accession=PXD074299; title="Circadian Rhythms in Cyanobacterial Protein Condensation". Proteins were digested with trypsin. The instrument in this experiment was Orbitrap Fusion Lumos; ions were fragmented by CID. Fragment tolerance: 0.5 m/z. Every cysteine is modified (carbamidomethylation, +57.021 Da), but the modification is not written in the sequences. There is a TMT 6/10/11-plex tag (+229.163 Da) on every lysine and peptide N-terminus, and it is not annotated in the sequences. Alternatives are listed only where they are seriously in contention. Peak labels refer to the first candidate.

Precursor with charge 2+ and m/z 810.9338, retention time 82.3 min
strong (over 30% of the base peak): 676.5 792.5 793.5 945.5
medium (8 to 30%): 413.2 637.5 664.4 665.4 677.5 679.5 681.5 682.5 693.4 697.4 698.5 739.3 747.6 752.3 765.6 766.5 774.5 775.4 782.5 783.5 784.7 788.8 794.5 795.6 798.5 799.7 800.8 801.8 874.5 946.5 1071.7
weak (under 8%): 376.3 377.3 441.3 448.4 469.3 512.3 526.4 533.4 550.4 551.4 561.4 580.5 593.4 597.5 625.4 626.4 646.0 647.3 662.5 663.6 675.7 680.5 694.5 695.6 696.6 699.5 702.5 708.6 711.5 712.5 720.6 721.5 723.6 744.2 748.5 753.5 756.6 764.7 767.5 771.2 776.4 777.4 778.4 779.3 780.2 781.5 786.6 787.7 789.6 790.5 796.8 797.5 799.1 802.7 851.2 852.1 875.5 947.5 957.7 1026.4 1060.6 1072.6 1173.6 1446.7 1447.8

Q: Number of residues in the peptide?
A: Residue count: 12.

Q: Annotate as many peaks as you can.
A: 550.4 is y4; 664.4 is y5 +N; 874.5 is y7 +PL; 945.5 is y8 +A; 1060.6 is y9 +D; 1173.6 is y10 +L; 377.3 is b1 +F; 448.4 is b2 +A; 561.4 is b3 +L; 676.5 is b4 +D; 747.6 is b5 +A; 957.7 is b7 +PL; 1071.7 is b8 +N; 1446.7 is b11 +PYD; 647.3 is y5-17; 665.4 is y5 isotope; 677.5 is b4 isotope; 748.5 is b5 isotope; 875.5 is y7 isotope; 946.5 is y8 isotope; 1072.6 is b8 isotope; 1447.8 is b11 isotope

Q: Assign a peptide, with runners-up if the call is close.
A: FALDAPLNPYDR
Reliability: confident
Alternative assignments: none